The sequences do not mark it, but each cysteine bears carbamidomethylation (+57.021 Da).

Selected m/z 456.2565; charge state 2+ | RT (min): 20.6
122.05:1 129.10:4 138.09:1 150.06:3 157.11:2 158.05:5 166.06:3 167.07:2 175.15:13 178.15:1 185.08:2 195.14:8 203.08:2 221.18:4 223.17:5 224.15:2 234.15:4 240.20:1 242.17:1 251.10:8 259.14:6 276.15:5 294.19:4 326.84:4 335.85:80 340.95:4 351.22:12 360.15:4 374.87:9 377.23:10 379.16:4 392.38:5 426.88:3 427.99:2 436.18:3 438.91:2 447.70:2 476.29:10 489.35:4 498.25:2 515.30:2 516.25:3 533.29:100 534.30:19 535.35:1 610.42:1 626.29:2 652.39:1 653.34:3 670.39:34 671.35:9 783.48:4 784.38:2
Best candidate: GALHGVTTR [0.99]
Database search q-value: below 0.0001
Annotated peaks: 129.10 -> b2, 157.11 -> y1-H2O, 158.05 -> y1-NH3, 175.15 -> y1, 259.14 -> y2-NH3, 276.15 -> y2, 335.85 -> y6(2+), 351.22 -> a4, 377.23 -> y3, 379.16 -> b4, 392.38 -> y7(2+), 436.18 -> b5, 476.29 -> y4, 515.30 -> y5-H2O, 516.25 -> y5-NH3, 533.29 -> y5, 534.30 -> y5 isotope, 653.34 -> y6-NH3, 670.39 -> y6, 671.35 -> y6 isotope, 783.48 -> y7, 784.38 -> y7 isotope

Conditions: The sample analysed here came from Mycolicibacterium smegmatis. Conditions of this sample: material: whole cells; medium: Middlebrook 7H9; time: mid-exponential phase (OD600 0.8); genotype: nagA deletion mutant. Protease for the digest: trypsin. The spectra were recorded on Orbitrap Fusion. Fragment masses are of low resolution, good to about 0.5 m/z.